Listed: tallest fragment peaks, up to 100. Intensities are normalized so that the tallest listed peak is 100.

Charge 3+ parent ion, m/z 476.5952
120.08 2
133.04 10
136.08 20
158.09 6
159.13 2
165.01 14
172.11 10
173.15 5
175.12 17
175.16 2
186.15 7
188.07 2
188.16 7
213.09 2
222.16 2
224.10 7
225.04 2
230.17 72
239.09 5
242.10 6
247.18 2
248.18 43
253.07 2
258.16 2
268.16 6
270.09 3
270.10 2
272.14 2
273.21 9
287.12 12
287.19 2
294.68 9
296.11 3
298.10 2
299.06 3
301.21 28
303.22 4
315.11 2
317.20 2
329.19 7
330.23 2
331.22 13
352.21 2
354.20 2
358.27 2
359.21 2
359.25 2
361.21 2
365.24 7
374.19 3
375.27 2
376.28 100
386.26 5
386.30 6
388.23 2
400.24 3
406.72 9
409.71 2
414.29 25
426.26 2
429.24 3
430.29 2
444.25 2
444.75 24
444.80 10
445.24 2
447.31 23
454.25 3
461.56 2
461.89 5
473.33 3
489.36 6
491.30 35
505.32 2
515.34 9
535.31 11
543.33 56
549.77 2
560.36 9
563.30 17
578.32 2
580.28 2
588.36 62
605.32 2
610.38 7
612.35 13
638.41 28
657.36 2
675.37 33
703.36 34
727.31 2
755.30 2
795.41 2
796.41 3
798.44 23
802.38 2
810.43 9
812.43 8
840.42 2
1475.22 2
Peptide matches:
- [+229.1629]-ALEC[+57.0215]HPDK[+229.1629] (confidence 0.99)
Modified residues: a TMT 6/10/11-plex tag on the N-terminus, carbamidomethylation on C4 and a TMT 6/10/11-plex tag on K8; Molecular formula: C56[13C]8H104N14[15N]2O18S; Theoretical neutral mass: 1426.7644 Da; Precursor mass error: -0.5 ppm; Matched intensity: 50%; Protein match: DnaJ homolog subfamily C member 12 (DNAJC12, Q9UKB3); Protein positions: 38-45; Taxon: Homo sapiens; Neutral mass: 1426.764 Da; Order taken from the database: none
Ion assignments:
133.04 Imm-C(cam)
230.17 cleaved tag
273.21 a1
294.68 y3²⁺
301.21 b1
354.20 y4-H2O²⁺
358.27 y1-H2O
359.25 y1-NH3
376.28 y1
386.30 a2
414.29 b2
491.30 y2
515.34 a3
543.33 b3
588.36 y3
675.37 a4
703.36 b4
812.43 a5
840.42 b5

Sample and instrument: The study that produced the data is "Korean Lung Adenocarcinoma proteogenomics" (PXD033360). The sample is from Homo sapiens. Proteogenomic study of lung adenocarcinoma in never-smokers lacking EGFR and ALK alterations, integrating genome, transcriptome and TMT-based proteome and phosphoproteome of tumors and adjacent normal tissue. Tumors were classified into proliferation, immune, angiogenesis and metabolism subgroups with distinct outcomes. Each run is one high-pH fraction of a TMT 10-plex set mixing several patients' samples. Conditions of this sample: material: lung tissue; clinical group: never-smoker lung adenocarcinoma without EGFR or ALK alteration; extract: tryptic peptides, high-pH reversed-phase fraction, global proteome; fraction: 7. Protease used: trypsin. Mass spectrometer Q Exactive, fragmentation HCD.